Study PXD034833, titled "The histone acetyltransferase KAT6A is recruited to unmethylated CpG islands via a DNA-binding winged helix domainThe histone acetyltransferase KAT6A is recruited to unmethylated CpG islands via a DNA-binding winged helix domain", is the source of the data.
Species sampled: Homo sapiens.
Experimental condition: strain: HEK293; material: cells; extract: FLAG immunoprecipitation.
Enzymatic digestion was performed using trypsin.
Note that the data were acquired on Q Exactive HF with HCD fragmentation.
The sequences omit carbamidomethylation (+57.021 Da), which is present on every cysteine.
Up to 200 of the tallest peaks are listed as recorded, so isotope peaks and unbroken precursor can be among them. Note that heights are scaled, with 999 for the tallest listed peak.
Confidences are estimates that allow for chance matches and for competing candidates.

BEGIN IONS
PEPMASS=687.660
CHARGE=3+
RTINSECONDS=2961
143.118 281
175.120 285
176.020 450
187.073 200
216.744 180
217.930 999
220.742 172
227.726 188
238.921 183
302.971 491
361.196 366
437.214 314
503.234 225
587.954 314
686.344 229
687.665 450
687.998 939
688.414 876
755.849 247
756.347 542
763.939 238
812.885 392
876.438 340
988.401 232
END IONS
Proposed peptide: AVEHIFETEEGSKNEWR
Conf.: 0.90
Next best: -
Modifications: none; Chemical formula: C90H133N25O31; Monoisotopic mass: 2059.9599 Da; Explained intensity: 47%; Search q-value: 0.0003; From protein: Spindlin-3 (SPIN3, Q5JUX0); Residues whose order the peaks leave open: A1-H4, F6-E9, G11-E15
Annotation:
| m/z | ion |
|---|---|
| 143.118 | a2 |
| 175.120 | y1 |
| 187.073 | internal EG |
| 361.196 | y2 |
| 437.214 | b4 |
| 503.234 | y8^2 |
| 687.665 | parent^3 |
| 687.998 | parent^3+i |
| 756.347 | y12^2 |
| 812.885 | y13^2 |
| 876.438 | y7 |